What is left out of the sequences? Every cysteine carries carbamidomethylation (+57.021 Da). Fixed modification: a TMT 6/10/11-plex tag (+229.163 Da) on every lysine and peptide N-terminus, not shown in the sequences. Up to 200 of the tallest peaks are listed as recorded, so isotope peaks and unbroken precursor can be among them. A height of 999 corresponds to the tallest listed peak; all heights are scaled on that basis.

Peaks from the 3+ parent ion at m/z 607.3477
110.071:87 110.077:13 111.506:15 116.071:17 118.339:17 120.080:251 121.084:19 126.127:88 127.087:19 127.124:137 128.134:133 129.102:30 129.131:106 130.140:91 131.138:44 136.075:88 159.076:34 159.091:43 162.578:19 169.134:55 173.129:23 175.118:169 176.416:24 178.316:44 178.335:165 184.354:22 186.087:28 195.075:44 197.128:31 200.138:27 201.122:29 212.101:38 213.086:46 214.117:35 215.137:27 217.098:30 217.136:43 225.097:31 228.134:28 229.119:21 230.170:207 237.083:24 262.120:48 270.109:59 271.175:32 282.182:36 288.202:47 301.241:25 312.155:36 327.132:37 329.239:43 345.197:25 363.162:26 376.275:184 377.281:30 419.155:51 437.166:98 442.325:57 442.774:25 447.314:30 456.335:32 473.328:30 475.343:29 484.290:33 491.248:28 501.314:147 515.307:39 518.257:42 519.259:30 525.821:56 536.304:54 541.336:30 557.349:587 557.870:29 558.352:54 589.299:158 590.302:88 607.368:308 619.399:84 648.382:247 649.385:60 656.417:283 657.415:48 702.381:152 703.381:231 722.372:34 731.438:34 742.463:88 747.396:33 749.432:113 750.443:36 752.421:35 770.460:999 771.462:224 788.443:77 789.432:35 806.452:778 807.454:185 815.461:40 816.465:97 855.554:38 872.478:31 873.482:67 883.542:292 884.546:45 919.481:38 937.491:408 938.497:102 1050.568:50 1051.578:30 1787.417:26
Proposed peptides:
  VLDVNLMGTFNVIR | very high
Calculated monoisotopic mass: 1819.0229 Da | Backbone bonds with an ion: 12 of 13 | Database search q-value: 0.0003 | Source protein: 3-hydroxyacyl-CoA dehydrogenase type-2 (HSD17B10, Q99714) | Residues: 117-130 | Species: Homo sapiens
Marked peaks:
b5	770.460
y7	806.452
b3	557.349
y8	937.491
b6	883.542
b4	656.417
imm(F)	120.080
y5	648.382
b5 isotope	771.462
cleaved tag	230.170
y7 isotope	807.454
y1	175.118
y4	501.314
reporter	127.124
reporter	128.134
y6	749.432
reporter	129.131
y8 isotope	938.497
reporter	130.140
reporter	126.127
a5	742.463
y7-H2O	788.443
y5 isotope	649.385
b2	442.325
b3 isotope	558.352
y9	1050.568
b4 isotope	657.415
int. FN	262.120
y2	288.202
b6 isotope	884.546
reporter	131.138
b1	329.239
a6	855.554
y8-H2O	919.481
int. VN	214.117
int. GT	159.076
y4-NH3	484.290
y2-NH3	271.175
y9 isotope	1051.578
int. LD-CO	201.122
int. NL	228.134
int. NL-CO	200.138
a1	301.241
int. LD	229.119
imm(F) isotope	121.084

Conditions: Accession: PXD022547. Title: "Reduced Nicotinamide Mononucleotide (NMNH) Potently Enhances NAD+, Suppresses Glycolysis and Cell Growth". The material is from Homo sapiens. Experimental condition: material: cultured cells. Proteolysis: trypsin. The fragmentation method was HCD, and the measurements were made on Orbitrap Fusion Lumos.